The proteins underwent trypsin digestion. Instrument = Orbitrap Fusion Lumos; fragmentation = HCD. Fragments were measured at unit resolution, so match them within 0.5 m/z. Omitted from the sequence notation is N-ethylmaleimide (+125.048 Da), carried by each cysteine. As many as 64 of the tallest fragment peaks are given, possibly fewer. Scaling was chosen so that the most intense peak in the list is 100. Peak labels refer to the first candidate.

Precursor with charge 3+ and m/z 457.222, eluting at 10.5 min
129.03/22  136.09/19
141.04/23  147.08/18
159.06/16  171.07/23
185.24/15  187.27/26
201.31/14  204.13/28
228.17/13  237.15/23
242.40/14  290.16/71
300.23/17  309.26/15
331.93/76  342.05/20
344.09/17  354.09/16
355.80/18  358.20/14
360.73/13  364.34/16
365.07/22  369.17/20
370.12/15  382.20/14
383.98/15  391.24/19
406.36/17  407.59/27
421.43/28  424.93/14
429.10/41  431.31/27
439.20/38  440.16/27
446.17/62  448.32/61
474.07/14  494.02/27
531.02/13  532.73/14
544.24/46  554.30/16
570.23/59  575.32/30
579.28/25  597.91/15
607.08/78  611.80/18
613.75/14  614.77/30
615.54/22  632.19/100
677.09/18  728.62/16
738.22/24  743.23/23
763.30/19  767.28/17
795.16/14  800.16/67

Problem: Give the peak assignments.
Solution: y1 +K 147.08 | y2 +G 204.13 | y4 +GA 331.93 | y5 +N 446.17 | y7 +GE 632.19 | y8 +M 763.30 | y8^2 382.20 | y9^2 +L 439.20 | y10^2 +A 474.07 | b5 494.02 | b6 +L 607.08 | b7 +M 738.22 | b8 +G 795.16 | a2 159.06

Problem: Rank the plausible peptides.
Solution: GEVHALMGENGAGK (confidence 99%)

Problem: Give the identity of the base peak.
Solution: The m/z 632.19 peak is y7, meaning the last 7 residues (GENGAGK), charge 1+.